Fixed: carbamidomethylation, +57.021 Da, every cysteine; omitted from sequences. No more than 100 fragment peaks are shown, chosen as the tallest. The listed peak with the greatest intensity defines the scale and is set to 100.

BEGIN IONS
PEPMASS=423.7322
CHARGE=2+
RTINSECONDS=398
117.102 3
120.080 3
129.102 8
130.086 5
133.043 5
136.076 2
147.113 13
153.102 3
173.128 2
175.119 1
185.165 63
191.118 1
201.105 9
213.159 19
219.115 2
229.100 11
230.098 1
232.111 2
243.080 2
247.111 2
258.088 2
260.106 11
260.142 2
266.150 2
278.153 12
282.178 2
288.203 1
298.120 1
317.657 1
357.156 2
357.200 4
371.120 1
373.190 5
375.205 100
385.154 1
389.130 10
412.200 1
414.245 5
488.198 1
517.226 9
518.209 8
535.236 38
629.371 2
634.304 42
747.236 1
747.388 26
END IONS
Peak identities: y1-H2O (129.102) | y1-NH3 (130.086) | immonium C(cam) (133.043) | y1 (147.113) | a2 (185.165) | PM-CO internal (201.105) | b2 (213.159) | PM internal (229.100) | VC-CO internal (232.111) | CP internal (258.088) | VC internal (260.106) | y2-H2O (260.142) | y2 (278.153) | y5++ (317.657) | VCP internal (357.156) | LVC internal (373.190) | y3 (375.205) | CPM internal (389.130) | VCPM internal (488.198) | y4-H2O (517.226) | y4-NH3 (518.209) | y4 (535.236) | y5 (634.304) | y6 (747.388)
What it could be:
* VLVCPMK (very strong, 99%)
Molecular formula: C37H67N9O9S2 | Calculated mass: 845.4503 Da | Precursor error: -0.6 ppm | Share of listed intensity explained: 90% | Cleavages seen: 6 of 6 | Precursor neutral mass: 845.450 Da

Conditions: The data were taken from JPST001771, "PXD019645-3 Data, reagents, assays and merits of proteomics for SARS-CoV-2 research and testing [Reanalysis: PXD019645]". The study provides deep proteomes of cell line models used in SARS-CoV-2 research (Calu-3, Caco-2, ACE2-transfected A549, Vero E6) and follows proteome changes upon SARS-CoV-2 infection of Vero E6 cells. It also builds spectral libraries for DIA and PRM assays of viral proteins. Recorded for this sample: material: cells. The proteins underwent trypsin digestion. Instrument: Orbitrap Fusion Lumos.